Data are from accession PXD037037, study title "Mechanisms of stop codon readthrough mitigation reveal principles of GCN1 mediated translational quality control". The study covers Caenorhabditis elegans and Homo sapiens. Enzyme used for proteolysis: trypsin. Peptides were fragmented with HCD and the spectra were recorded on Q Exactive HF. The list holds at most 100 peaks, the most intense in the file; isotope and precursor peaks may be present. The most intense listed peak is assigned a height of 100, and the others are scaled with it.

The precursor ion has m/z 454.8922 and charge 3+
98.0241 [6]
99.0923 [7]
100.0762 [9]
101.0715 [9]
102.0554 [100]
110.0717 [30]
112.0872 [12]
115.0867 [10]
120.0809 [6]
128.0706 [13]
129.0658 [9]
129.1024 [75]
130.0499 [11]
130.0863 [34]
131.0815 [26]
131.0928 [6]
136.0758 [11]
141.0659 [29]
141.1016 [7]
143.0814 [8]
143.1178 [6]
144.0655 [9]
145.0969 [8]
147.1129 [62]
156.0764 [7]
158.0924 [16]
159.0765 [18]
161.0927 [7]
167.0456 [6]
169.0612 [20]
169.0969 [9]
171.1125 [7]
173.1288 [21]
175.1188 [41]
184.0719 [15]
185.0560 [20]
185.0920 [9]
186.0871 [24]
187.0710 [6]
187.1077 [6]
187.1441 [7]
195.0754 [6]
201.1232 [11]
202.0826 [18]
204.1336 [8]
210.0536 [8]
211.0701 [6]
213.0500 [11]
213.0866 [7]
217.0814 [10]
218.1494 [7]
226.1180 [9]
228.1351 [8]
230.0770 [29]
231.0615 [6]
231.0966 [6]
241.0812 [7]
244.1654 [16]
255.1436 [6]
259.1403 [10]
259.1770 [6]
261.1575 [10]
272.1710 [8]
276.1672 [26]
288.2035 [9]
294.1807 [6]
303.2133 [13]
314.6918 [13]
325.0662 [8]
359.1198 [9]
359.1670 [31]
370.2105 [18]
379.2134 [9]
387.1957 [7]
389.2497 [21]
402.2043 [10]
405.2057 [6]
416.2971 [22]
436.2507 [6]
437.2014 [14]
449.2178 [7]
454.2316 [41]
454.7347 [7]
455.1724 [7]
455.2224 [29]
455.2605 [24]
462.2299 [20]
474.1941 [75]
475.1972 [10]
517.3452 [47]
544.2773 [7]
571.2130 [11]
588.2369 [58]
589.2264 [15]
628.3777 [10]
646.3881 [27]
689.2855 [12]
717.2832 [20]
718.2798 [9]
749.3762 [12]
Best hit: RSDDNEETLRK
Probability correct: 99%
Modified residues: none; Chemical formula: C53H91N19O23; Share of listed intensity explained: 41%; Backbone bonds with an ion: 8 of 10; Protein match: Adenylate kinase (let-754, P34346); Location: 186-196; Measured neutral mass: 1361.655 Da
Annotated peaks:
102.0554  imm E
112.0872  imm R-NH3
129.1024  y1-H2O
130.0863  y1-NH3
147.1129  y1
259.1770  y4++
303.2133  y2
314.6918  y5-H2O++
359.1198  DNE internal
359.1670  b3
379.2134  y6-H2O++
416.2971  y3
449.2178  precursor-NH3+++
474.1941  b4
475.1972  b4 isotope
517.3452  y4
571.2130  b5-NH3
588.2369  b5
628.3777  y5-H2O
646.3881  y5
689.2855  a6
717.2832  b6
718.2798  b6 isotope